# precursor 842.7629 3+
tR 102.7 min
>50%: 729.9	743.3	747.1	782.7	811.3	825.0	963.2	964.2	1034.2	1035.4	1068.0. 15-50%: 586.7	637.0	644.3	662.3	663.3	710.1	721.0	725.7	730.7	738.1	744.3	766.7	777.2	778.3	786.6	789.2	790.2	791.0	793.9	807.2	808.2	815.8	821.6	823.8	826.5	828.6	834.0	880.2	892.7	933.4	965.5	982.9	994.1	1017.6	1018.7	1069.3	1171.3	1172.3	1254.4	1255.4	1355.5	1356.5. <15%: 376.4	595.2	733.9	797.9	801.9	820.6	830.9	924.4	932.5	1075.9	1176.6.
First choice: [TMT6plex]-QQSAVPLDGETHAGEDVAVFAR
Confidence: 99%
Modified residues: a TMT 6/10/11-plex tag on the N-terminus
Backbone bonds with an ion: 11 of 21
Protein match: Alkaline phosphatase, germ cell type (ALPG, P10696)
Species: Homo sapiens
Observed mass: 2525.267 Da
Order taken from the database: Q1-V5, P6-D8, G9-E10, V17-V19, F20-A21
Labelled peaks:
- 662.3: y6
- 777.2: y7
- 963.2: y9
- 1034.2: y10
- 1171.3: y11
- 586.7: y11^2
- 637.0: y12^2
- 729.9: y14^2
- 892.7: y17^2
- 743.3: b5
- 1254.4: b10
- 1355.5: b11
- 747.1: b12^2
- 782.7: b13^2
- 811.3: b14^2
- 1068.0: b19^2
- 1176.6: b21^2
- 801.9: b14-18^2
- 644.3: b4 or y6-18
- 663.3: y6 13C
- 744.3: b5 13C
- 778.3: y7 13C
- 964.2: y9 13C
- 1255.4: b10 13C
- 1356.5: b11 13C

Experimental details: Species sampled: Homo sapiens. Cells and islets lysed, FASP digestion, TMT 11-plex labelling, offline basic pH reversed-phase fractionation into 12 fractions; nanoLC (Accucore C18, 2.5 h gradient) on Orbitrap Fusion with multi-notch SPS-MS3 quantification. Recorded for this sample: run type: fraction series; material: hiPSC-derived pancreatic endocrine cells and adult pancreatic islets (mixed in TMT pool); extract: basic pH reversed-phase peptide fraction. The protease used was trypsin. Instrument and fragmentation method: Orbitrap Fusion, CID. The fragment scans are low resolution (about ±0.5 m/z).